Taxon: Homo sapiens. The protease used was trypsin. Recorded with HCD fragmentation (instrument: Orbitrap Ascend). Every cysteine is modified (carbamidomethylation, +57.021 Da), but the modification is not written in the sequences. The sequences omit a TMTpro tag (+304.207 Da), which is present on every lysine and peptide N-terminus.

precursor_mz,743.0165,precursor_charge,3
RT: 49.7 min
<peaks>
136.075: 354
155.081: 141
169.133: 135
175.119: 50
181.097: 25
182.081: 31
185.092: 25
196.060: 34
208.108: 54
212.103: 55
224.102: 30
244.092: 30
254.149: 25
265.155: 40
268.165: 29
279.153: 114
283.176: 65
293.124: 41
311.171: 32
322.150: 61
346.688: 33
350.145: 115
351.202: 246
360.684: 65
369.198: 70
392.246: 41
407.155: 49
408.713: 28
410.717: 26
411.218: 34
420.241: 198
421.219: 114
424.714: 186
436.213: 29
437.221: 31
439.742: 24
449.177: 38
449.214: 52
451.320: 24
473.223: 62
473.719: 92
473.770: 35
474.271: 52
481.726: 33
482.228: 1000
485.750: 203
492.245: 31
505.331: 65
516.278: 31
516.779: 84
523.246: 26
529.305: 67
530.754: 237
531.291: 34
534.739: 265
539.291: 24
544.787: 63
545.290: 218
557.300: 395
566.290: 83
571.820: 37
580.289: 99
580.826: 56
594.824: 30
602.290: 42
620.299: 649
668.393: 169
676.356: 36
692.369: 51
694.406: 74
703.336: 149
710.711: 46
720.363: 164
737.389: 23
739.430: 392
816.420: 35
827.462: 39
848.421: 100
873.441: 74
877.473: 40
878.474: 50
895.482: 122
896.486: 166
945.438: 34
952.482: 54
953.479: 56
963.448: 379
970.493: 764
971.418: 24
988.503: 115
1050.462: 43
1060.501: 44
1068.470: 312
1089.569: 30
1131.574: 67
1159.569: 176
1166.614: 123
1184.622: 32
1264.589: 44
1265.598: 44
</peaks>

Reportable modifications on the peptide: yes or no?
Yes. The peptide carries the following: phosphorylation on T11.

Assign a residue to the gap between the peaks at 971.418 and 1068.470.
That is a gap of 97.052, so it matches proline (P) (residue mass 97.053).

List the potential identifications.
{"DHYQDPVPGIT[Phospho]PSSSSR": "99%"}

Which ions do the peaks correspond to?
imm Y at 136.075 | internal PG at 155.081 | y1+ at 175.119 | internal PS at 185.092 | internal QD at 244.092 | internal VPG at 254.149 | internal PGI at 268.165 | b2++ at 279.153 | internal PVPG at 351.202 | b3++ at 360.684 | a1+ at 392.246 | internal YQD at 407.155 | y8-H3PO4++ at 408.713 | b1+ at 420.241 | b4++ at 424.714 | y4+ at 436.213 | y9-H3PO4++ at 437.221 | internal PGIT[Phospho] at 449.177 | b5-H2O++ at 473.223 | b5-NH3++ at 473.719 | b5++ at 482.228 | y10-H3PO4++ at 485.750 | y5+ at 523.246 | a2+ at 529.305 | b6++ at 530.754 | y10++ at 534.739 | b2-H2O+ at 539.291 | b2+ at 557.300 | b7++ at 580.289 | y6-H2O+ at 602.290 | y6+ at 620.299 | a3+ at 692.369 | y7-H3PO4+ at 703.336 | b3+ at 720.363 | y8-H3PO4+ at 816.420 | b4+ at 848.421 | y9-H3PO4+ at 873.441 | b5-H2O+ at 945.438 | b5+ at 963.448 | y10-H3PO4+ at 970.493 | y9+ at 971.418 | y10-H2O+ at 1050.462 | b6+ at 1060.501 | y10+ at 1068.470 | a7+ at 1131.574 | b7+ at 1159.569 | y12-H3PO4+ at 1166.614 | y12+ at 1264.589 | y12+ iso1 at 1265.598

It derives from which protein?
Transcription elongation factor SPT6 (SUPT6H, Q7KZ85), residues 1513 to 1529.

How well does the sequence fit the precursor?
We calculate m/z 743.0166, so the error is -0.1 ppm.

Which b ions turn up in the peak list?
b1, b2, b3, b4, b5, b6 and b7.

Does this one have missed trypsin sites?
There are none.